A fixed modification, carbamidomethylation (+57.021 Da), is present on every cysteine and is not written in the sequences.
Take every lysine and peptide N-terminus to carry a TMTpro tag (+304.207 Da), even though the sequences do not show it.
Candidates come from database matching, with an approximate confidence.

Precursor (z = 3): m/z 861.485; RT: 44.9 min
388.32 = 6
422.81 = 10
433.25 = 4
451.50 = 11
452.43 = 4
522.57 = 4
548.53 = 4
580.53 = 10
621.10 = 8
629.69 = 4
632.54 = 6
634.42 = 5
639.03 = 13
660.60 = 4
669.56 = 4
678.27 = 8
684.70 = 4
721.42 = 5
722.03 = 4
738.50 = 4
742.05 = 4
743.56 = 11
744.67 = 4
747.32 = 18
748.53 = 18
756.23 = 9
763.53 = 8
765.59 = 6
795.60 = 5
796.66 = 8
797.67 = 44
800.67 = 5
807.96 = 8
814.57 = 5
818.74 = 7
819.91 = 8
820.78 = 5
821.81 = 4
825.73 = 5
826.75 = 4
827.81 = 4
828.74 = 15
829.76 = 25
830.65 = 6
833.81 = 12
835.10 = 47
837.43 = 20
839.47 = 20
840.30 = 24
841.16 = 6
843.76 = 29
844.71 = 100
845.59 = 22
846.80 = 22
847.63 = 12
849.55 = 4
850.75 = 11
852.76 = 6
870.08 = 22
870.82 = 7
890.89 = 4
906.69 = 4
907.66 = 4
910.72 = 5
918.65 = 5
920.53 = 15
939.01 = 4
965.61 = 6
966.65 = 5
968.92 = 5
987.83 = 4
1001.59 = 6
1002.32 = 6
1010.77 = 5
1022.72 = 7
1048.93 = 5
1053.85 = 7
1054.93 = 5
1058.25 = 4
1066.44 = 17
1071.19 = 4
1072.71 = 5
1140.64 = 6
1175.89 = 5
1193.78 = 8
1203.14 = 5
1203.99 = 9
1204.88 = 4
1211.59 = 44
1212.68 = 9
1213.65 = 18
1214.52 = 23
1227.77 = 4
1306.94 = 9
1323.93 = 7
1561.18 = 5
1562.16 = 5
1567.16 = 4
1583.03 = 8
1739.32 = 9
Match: EEAEAMNNLKPPQAK - 99%
Modified residues: only the fixed ones | Theoretical neutral mass: 2581.4356 Da | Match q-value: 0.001 | From protein: Ashwin (C2orf49, Q9BVC5) | Protein positions: 209-223 | Observed mass: 2581.433 Da
Fragment assignments: y(5) at 844.71 | y(5) iso1 at 845.59 | b(10)^2+ at 870.08 | y(14)-H2O^2+ or b(14)^2+ at 1066.44 | y(6)^2+ at 639.03 | y(1) at 451.50 | y(5)^2+ at 422.81 | b(9) at 1306.94 | b(4) at 763.53 | b(8) at 1193.78 | y(3)-H2O at 632.54 | b(6) at 965.61 | y(11)^2+ at 910.72 | y(13)^2+ at 1010.77 | b(3) at 634.42 | b(11)^2+ at 918.65 | y(2) at 522.57 | y(1) iso1 at 452.43

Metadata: Source organism: Homo sapiens. Experimental condition: strain: Ramos; material: cells. The digesting enzyme was trypsin. The peptide ions were fragmented by CID. Expect fragment mass errors of up to 0.5 m/z.